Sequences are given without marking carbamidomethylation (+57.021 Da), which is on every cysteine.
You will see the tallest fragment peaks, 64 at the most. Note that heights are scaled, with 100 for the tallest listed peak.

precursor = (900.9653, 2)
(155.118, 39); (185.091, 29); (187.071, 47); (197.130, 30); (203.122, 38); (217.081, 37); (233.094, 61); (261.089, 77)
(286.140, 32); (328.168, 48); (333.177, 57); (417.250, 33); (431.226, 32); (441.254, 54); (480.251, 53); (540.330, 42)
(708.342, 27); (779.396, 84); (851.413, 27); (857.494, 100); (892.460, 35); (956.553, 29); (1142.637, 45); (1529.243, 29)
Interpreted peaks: 233.094: a2, 261.089: b2, 286.140: internal VGE, 328.168: internal VPM, 417.250: y4, 441.254: internal PMVL, 857.494: y8, 892.460: prec-NH3^2, 956.553: y9, 1142.637: y11
Best match: EMVGEIADVPMVLVGNK [strong]
Mods: none | Theoretical neutral mass: 1799.9161 Da | Explained intensity: 47% | Protein match: Extra-cytoplasmic Solute Receptor (bug, Q1LS60) | Location: 118-134 | Stretches of unproven order: E1-M2, V3-I6, A7-D8, P10-L13, V14-K17

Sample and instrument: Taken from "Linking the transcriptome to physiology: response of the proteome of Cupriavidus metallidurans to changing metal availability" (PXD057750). The specimen is from Cupriavidus metallidurans CH34. Experimental condition: medium: Tris-buffered mineral salt medium with sodium gluconate. Enzyme: trypsin. The measurements used Orbitrap Exploris 480 as the mass spectrometer and HCD for fragmentation.